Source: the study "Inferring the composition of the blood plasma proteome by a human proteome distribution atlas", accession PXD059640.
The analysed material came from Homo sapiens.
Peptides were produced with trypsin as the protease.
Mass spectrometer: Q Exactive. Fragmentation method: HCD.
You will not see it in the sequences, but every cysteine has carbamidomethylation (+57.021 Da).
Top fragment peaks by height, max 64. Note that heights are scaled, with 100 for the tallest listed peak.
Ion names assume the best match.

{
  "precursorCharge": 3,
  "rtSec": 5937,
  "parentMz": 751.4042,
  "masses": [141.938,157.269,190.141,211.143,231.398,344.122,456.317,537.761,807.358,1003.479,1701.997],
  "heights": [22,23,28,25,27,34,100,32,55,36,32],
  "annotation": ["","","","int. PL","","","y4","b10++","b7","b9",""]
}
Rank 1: (-17.03)-QISQEHTPVALEAYFVPLVK [possible]
Neutral mass: 2251.191 Da